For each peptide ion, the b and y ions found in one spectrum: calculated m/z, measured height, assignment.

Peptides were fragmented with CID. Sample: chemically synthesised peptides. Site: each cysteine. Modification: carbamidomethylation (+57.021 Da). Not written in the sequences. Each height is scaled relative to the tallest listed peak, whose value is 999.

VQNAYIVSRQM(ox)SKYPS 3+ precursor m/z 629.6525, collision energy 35
{"mz": 203.103, "int": 20} y2
{"mz": 228.134, "int": 60} b2
{"mz": 342.177, "int": 20} b3
{"mz": 366.166, "int": 10} y3
{"mz": 413.214, "int": 30} b4
{"mz": 506.748, "int": 30} y8++
{"mz": 516.285, "int": 10} b9++
{"mz": 550.264, "int": 50} y9++
{"mz": 576.278, "int": 20} b5
{"mz": 581.293, "int": 10} y5
{"mz": 599.798, "int": 50} y10++
{"mz": 656.340, "int": 70} y11++
{"mz": 737.872, "int": 260} y12++
{"mz": 761.396, "int": 10} b13++
{"mz": 773.390, "int": 140} y13++
{"mz": 830.412, "int": 999} y14++
{"mz": 842.927, "int": 70} b14++
{"mz": 894.441, "int": 40} y15++

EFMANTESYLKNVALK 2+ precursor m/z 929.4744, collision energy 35
{"mz": 277.118, "int": 42} b2
{"mz": 331.234, "int": 208} y3
{"mz": 408.159, "int": 83} b3
{"mz": 430.302, "int": 83} y4
{"mz": 479.196, "int": 42} b4
{"mz": 518.313, "int": 42} y9++
{"mz": 544.345, "int": 375} y5
{"mz": 593.239, "int": 83} b5
{"mz": 633.359, "int": 83} y11++
{"mz": 657.805, "int": 83} b11++
{"mz": 672.440, "int": 416} y6
{"mz": 690.380, "int": 416} y12++
{"mz": 694.286, "int": 83} b6
{"mz": 714.827, "int": 42} b12++
{"mz": 725.899, "int": 791} y13++
{"mz": 764.361, "int": 333} b13++
{"mz": 785.524, "int": 458} y7
{"mz": 791.419, "int": 999} y14++
{"mz": 799.880, "int": 208} b14++
{"mz": 823.329, "int": 166} b7
{"mz": 856.422, "int": 250} b15++
{"mz": 864.953, "int": 708} y15++
{"mz": 910.361, "int": 125} b8
{"mz": 948.588, "int": 375} y8
{"mz": 1035.620, "int": 916} y9
{"mz": 1073.424, "int": 83} b9
{"mz": 1164.662, "int": 666} y10
{"mz": 1186.509, "int": 166} b10
{"mz": 1265.710, "int": 458} y11
{"mz": 1314.604, "int": 83} b11
{"mz": 1379.753, "int": 416} y12
{"mz": 1428.646, "int": 83} b12
{"mz": 1450.790, "int": 250} y13
{"mz": 1527.715, "int": 250} b13
{"mz": 1581.830, "int": 83} y14
{"mz": 1598.752, "int": 250} b14
{"mz": 1711.836, "int": 125} b15

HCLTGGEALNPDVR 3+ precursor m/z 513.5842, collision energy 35
{"mz": 175.119, "int": 20} y1
{"mz": 243.637, "int": 190} y4++
{"mz": 274.187, "int": 120} y2
{"mz": 298.097, "int": 10} b2
{"mz": 300.659, "int": 160} y5++
{"mz": 313.639, "int": 20} b6++
{"mz": 357.201, "int": 110} y6++
{"mz": 378.161, "int": 50} b7++
{"mz": 389.214, "int": 20} y3
{"mz": 392.719, "int": 80} y7++
{"mz": 411.181, "int": 40} b3
{"mz": 413.679, "int": 400} b8++
{"mz": 457.241, "int": 40} y8++
{"mz": 470.221, "int": 819} b9++
{"mz": 485.751, "int": 30} y9++
{"mz": 486.267, "int": 999} y4
{"mz": 527.243, "int": 250} b10++
{"mz": 569.250, "int": 30} b5
{"mz": 575.769, "int": 20} b11++
{"mz": 600.310, "int": 889} y5
{"mz": 626.271, "int": 50} b6
{"mz": 633.283, "int": 60} b12++
{"mz": 682.817, "int": 60} b13++
{"mz": 713.394, "int": 190} y6
{"mz": 755.314, "int": 180} b7
{"mz": 784.431, "int": 50} y7
{"mz": 826.351, "int": 559} b8
{"mz": 939.435, "int": 70} b9
{"mz": 1053.478, "int": 40} b10

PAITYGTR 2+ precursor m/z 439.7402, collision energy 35
{"mz": 169.097, "int": 559} b2
{"mz": 175.119, "int": 10} y1
{"mz": 276.167, "int": 20} y2
{"mz": 282.181, "int": 280} b3
{"mz": 333.188, "int": 220} y3
{"mz": 355.695, "int": 50} y6++
{"mz": 383.229, "int": 130} b4
{"mz": 391.214, "int": 20} y7++
{"mz": 496.251, "int": 370} y4
{"mz": 546.292, "int": 60} b5
{"mz": 597.299, "int": 939} y5
{"mz": 710.383, "int": 999} y6
{"mz": 781.420, "int": 280} y7

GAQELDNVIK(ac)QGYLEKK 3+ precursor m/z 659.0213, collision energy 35
{"mz": 257.124, "int": 40} b3
{"mz": 275.208, "int": 20} y2
{"mz": 369.213, "int": 10} y6++
{"mz": 386.167, "int": 50} b4
{"mz": 433.243, "int": 10} y7++
{"mz": 499.251, "int": 70} b5
{"mz": 518.295, "int": 40} y8++
{"mz": 574.837, "int": 50} y9++
{"mz": 614.278, "int": 20} b6
{"mz": 624.372, "int": 30} y10++
{"mz": 681.393, "int": 130} y11++
{"mz": 729.865, "int": 20} b13++
{"mz": 738.906, "int": 290} y12++
{"mz": 795.448, "int": 559} y13++
{"mz": 850.928, "int": 50} b15++
{"mz": 859.970, "int": 999} y14++
{"mz": 923.999, "int": 290} y15++

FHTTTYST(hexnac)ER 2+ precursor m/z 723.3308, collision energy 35
{"mz": 285.135, "int": 799} b2
{"mz": 386.182, "int": 190} b3
{"mz": 487.230, "int": 40} b4
{"mz": 581.267, "int": 10} y8++
{"mz": 588.278, "int": 70} b5
{"mz": 636.275, "int": 20} b9++
{"mz": 649.797, "int": 180} y9++
{"mz": 695.321, "int": 140} y4
{"mz": 751.341, "int": 60} b6
{"mz": 858.384, "int": 200} y5
{"mz": 959.432, "int": 330} y6
{"mz": 1060.479, "int": 380} y7
{"mz": 1161.527, "int": 999} y8
{"mz": 1271.543, "int": 20} b9

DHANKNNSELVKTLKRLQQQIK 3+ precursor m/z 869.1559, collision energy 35
{"mz": 253.093, "int": 69} b2
{"mz": 324.130, "int": 69} b3
{"mz": 438.173, "int": 69} b4
{"mz": 516.314, "int": 34} y4
{"mz": 566.268, "int": 69} b5
{"mz": 628.396, "int": 34} y10++
{"mz": 644.373, "int": 69} y5
{"mz": 692.443, "int": 34} y11++
{"mz": 726.365, "int": 69} b13++
{"mz": 741.978, "int": 69} y12++
{"mz": 757.457, "int": 69} y6
{"mz": 782.908, "int": 413} b14++
{"mz": 794.354, "int": 69} b7
{"mz": 798.520, "int": 103} y13++
{"mz": 846.955, "int": 103} b15++
{"mz": 906.557, "int": 69} y15++
{"mz": 913.558, "int": 103} y7
{"mz": 963.578, "int": 207} y16++
{"mz": 981.548, "int": 69} b17++
{"mz": 1020.600, "int": 827} y17++
{"mz": 1041.653, "int": 69} y8
{"mz": 1045.577, "int": 103} b18++
{"mz": 1084.647, "int": 448} y18++
{"mz": 1109.606, "int": 172} b19++
{"mz": 1141.669, "int": 896} y19++
{"mz": 1154.737, "int": 34} y9
{"mz": 1173.635, "int": 138} b20++
{"mz": 1177.187, "int": 999} y20++
{"mz": 1222.581, "int": 34} b11
{"mz": 1230.177, "int": 103} b21++
{"mz": 1255.784, "int": 69} y10

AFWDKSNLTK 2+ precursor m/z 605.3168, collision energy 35
{"mz": 219.113, "int": 60} b2
{"mz": 248.160, "int": 60} y2
{"mz": 361.245, "int": 40} y3
{"mz": 405.192, "int": 50} b3
{"mz": 425.198, "int": 10} b7++
{"mz": 475.287, "int": 10} y4
{"mz": 496.264, "int": 999} y8++
{"mz": 520.219, "int": 60} b4
{"mz": 532.264, "int": 20} b9++
{"mz": 562.320, "int": 40} y5
{"mz": 569.798, "int": 90} y9++
{"mz": 648.314, "int": 10} b5
{"mz": 690.414, "int": 150} y6
{"mz": 735.346, "int": 20} b6
{"mz": 805.441, "int": 220} y7
{"mz": 849.389, "int": 20} b7
{"mz": 962.473, "int": 70} b8
{"mz": 991.521, "int": 270} y8
{"mz": 1063.521, "int": 90} b9

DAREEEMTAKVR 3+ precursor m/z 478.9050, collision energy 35
{"mz": 175.119, "int": 207} y1
{"mz": 201.645, "int": 69} y3++
{"mz": 237.163, "int": 69} y4++
{"mz": 274.187, "int": 276} y2
{"mz": 287.687, "int": 276} y5++
{"mz": 301.132, "int": 172} b5++
{"mz": 343.172, "int": 69} b3
{"mz": 353.207, "int": 827} y6++
{"mz": 365.654, "int": 103} b6++
{"mz": 402.282, "int": 723} y3
{"mz": 417.729, "int": 276} y7++
{"mz": 431.174, "int": 69} b7++
{"mz": 472.215, "int": 379} b4
{"mz": 473.319, "int": 792} y4
{"mz": 546.771, "int": 586} y9++
{"mz": 574.367, "int": 965} y5
{"mz": 601.258, "int": 344} b5
{"mz": 630.798, "int": 138} b11++
{"mz": 660.340, "int": 34} y11++
{"mz": 705.408, "int": 138} y6
{"mz": 730.300, "int": 999} b6
{"mz": 861.341, "int": 241} b7
{"mz": 962.388, "int": 34} b8
{"mz": 1033.426, "int": 34} b9

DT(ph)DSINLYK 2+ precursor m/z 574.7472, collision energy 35
{"mz": 297.048, "int": 110} b2
{"mz": 310.176, "int": 549} y2
{"mz": 369.213, "int": 60} y6++
{"mz": 412.075, "int": 70} b3
{"mz": 423.260, "int": 280} y3
{"mz": 426.727, "int": 20} y7++
{"mz": 499.107, "int": 140} b4
{"mz": 517.234, "int": 999} y8++
{"mz": 537.303, "int": 539} y4
{"mz": 612.191, "int": 40} b5
{"mz": 650.387, "int": 230} y5
{"mz": 726.234, "int": 90} b6
{"mz": 737.419, "int": 340} y6
{"mz": 839.318, "int": 220} b7
{"mz": 852.446, "int": 290} y7
{"mz": 1002.382, "int": 140} b8

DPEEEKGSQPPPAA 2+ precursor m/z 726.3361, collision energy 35
{"mz": 258.145, "int": 40} y3
{"mz": 342.130, "int": 20} b3
{"mz": 355.198, "int": 130} y4
{"mz": 452.250, "int": 839} y5
{"mz": 471.172, "int": 20} b4
{"mz": 580.309, "int": 20} y6
{"mz": 597.767, "int": 30} b11++
{"mz": 600.215, "int": 80} b5
{"mz": 646.294, "int": 20} b12++
{"mz": 668.823, "int": 70} y13++
{"mz": 681.812, "int": 160} b13++
{"mz": 785.331, "int": 10} b7
{"mz": 852.457, "int": 40} y9
{"mz": 872.363, "int": 40} b8
{"mz": 981.500, "int": 40} y10
{"mz": 1000.422, "int": 999} b9
{"mz": 1097.475, "int": 70} b10
{"mz": 1110.543, "int": 20} y11
{"mz": 1194.527, "int": 20} b11